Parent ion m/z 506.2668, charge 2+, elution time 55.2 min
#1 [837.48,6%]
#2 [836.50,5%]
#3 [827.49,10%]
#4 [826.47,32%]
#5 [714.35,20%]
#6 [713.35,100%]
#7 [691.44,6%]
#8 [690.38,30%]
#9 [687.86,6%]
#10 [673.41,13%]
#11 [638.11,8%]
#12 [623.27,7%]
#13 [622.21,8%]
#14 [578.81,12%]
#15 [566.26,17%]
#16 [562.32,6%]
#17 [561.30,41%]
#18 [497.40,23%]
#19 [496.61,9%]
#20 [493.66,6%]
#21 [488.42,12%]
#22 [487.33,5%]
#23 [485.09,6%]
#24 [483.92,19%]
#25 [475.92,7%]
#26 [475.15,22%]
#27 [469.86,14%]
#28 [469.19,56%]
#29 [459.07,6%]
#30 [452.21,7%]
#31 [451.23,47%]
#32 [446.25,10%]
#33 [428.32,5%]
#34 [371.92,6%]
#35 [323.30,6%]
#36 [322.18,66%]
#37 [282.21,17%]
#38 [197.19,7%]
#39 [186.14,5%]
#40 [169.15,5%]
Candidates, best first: {"(cam)-KLFDEFR": "low, 50%", "K(cam)LFDEFR": "low, 40%"}
Protein match: UPF0342 protein NWMN_1737 (NWMN_1737, A6QI27); Species: Staphylococcus aureus; Neutral mass: 1010.519 Da
Annotated peaks (top candidate): b1 at 186.14; b2-NH3 at 282.21; y2 at 322.18; b3-H2O at 428.32; b3 at 446.25; y3 at 451.23; y3 iso1 at 452.21; parent-H2O++ at 497.40; b4 at 561.30; b4 iso1 at 562.32; y4 at 566.26; b5-NH3 at 673.41; b5 at 690.38; b5 iso1 at 691.44; y5 at 713.35; y5 iso1 at 714.35; y6 at 826.47; y6 iso1 at 827.49; b6 at 837.48

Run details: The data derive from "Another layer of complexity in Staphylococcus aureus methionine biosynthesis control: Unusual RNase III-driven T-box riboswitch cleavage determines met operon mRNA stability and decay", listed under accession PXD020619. Sample species: Staphylococcus aureus subsp. aureus str. Newman. Digestion protease: trypsin. Fragmentation type: CID. Fragment m/z values are accurate only to about 0.5.